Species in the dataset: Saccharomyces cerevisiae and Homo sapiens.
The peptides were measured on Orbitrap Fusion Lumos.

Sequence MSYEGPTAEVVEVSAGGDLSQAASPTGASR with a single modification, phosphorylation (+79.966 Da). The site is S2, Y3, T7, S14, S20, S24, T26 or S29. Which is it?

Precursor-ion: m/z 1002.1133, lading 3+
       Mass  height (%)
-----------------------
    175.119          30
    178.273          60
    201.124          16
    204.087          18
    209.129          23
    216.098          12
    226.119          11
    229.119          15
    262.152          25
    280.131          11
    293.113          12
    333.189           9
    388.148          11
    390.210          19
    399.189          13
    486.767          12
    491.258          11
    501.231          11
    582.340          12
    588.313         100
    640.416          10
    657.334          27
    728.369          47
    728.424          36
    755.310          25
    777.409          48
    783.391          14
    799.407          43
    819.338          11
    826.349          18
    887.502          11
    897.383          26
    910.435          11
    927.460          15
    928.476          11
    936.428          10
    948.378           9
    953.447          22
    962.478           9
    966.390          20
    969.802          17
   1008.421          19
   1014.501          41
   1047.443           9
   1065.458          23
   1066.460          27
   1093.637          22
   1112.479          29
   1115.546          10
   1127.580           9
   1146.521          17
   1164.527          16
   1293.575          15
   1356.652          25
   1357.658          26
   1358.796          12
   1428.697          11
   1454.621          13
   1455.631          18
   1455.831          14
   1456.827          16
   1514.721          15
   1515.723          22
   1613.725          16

A modification at S24 accounts for y5 at 491.258 and y6 at 588.313, whereas one at T26 does not. There is a fit between y7 at 755.310, y8 at 826.349 and y9 at 897.383 and S24, and none between y7 at 755.310, y8 at 826.349 and y9 at 897.383 and S20. The ions y2 at 262.152, y4 at 390.210 and y6 at 588.313 fit S24 and not S29. Site: S24. Peptide: MSYEGPTAEVVEVSAGGDLSQAAS(+79.97)PTGASR.

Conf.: 99%
Labelled peaks:
175.12: y1
201.12: internal-LS
216.10: internal-SQ
229.12: internal-EV
262.15: y2
293.11: internal-YE
333.19: y3
390.21: y4
399.19: internal-PTAE
491.26: y5
588.31: y6
657.33: y7-H3PO4
728.37: y8-H3PO4
755.31: y7
799.41: y9-H3PO4
819.34: b8-H2O
826.35: y8
897.38: y9
927.46: y10-H3PO4
928.48: y10-H3PO4 M+1
948.38: b9-H2O
966.39: b9
1008.42: y10-NH3
1014.50: y11-H3PO4
1047.44: b10-H2O
1065.46: b10
1066.46: b10 M+1
1112.48: y11
1127.58: y12-H3PO4
1146.52: b11-H2O
1164.53: b11
1293.58: b12
1356.65: y15-H3PO4
1357.66: y15-H3PO4 M+1
1454.62: y15
1455.63: y15 M+1
1514.72: y17-H3PO4
1515.72: y17-H3PO4 M+1